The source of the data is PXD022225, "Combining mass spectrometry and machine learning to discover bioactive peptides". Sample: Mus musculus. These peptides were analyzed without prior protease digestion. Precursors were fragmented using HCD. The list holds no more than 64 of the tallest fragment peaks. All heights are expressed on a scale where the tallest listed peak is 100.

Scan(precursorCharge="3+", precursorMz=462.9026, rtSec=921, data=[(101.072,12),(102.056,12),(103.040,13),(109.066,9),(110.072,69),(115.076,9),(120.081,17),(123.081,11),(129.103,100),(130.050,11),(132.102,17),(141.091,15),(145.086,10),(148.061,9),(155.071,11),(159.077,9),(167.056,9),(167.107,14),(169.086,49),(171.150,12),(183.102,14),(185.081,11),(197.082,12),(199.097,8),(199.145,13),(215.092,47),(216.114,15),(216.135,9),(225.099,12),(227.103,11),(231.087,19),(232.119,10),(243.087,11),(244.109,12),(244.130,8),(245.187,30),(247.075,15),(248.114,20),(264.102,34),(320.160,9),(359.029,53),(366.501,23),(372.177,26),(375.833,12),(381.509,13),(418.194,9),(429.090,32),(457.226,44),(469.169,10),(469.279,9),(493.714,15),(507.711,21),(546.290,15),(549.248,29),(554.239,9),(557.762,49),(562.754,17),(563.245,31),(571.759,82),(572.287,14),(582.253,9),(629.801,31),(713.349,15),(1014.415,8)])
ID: KDSSKQDESHLL (99%)
Modifications: none; Calculated mass: 1385.6787 Da; Explained intensity: 34%; Backbone bonds with an ion: 8 of 11; Protein match: Proenkephalin-A (Penk, P22005); Position in protein: 85-96; Taxon: Mus musculus; Stretches of unproven order: D7-E8, S9-H10
Labelled peaks: 101.07 imm. Q; 102.06 imm. E; 110.07 imm. H; 132.10 y_1+; 216.14 a_2+; 227.10 b_2-NH3+; 244.13 b_2+; 245.19 y_2+; 418.19 b_4+; 457.23 prec-NH3+++; 469.17 int(DESH); 469.28 y_4+; 546.29 b_5+; 562.75 b_10-H2O++; 563.25 b_10-NH3++; 571.76 b_10++; 572.29 y_10++; 629.80 y_11++; 713.35 y_6+